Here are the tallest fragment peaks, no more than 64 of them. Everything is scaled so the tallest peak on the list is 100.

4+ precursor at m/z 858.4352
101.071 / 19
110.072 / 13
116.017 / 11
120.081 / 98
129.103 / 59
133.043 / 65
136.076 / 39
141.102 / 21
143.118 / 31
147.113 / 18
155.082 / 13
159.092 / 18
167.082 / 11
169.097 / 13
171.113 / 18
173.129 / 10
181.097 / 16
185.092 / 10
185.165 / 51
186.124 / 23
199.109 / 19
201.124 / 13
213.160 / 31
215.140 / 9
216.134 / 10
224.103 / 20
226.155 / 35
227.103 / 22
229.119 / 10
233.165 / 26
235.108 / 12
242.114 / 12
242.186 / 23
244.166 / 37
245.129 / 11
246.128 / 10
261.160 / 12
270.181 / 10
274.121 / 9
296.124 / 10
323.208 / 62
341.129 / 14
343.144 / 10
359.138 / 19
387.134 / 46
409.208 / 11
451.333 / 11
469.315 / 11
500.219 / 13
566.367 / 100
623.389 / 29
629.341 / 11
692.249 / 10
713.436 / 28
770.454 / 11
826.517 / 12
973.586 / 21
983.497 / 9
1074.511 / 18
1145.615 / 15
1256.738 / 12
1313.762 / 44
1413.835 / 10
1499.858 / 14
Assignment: [+57.0215]-IVIKEC[+57.0215]GGC[+57.0215]PTC[+57.0215]PEC[+57.0215]LSVGPSVFIFPPKPK
Match probability: 20%
Other possibilities: IVIK[+57.0215]EC[+57.0215]GGC[+57.0215]PTC[+57.0215]PEC[+57.0215]LSVGPSVFIFPPKPK 5%; IVIKE[+57.0215]C[+57.0215]GGC[+57.0215]PTC[+57.0215]PEC[+57.0215]LSVGPSVFIFPPKPK 5%; anything else 70%
Positional isomers that this scan does not fully resolve.
Interpreted peaks, taking the likeliest candidate: 147.113 [y(1)], 244.166 [y(2)], 469.315 [y(4)], 566.367 [y(5)], 713.436 [y(6)], 826.517 [y(7)], 973.586 [y(8)], 1256.738 [y(11)], 1313.762 [y(12)], 1499.858 [y(14)], 171.113 [b(1)], 270.181 [b(2)], 1074.511 [b(9)], 129.103 [y(1)-H2O], 226.155 [y(2)-H2O], 143.118 [a(1)], 242.186 [a(2)], 224.103 [internal-GPS-H2O], 242.114 [internal-GPS], 323.208 [internal-PPK], 341.129 [internal-C[+57.0215]PT-H2O], 359.138 [internal-C[+57.0215]PT], 387.134 [internal-C[+57.0215]PE], 500.219 [internal-PEC[+57.0215]L], 120.081 [imm. F], 133.043 [imm. C(cam)]

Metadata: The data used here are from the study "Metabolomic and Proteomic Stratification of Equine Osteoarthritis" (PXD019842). This sample is of Equus caballus origin. Protein digestion was performed with trypsin. The spectra were recorded on Q Exactive.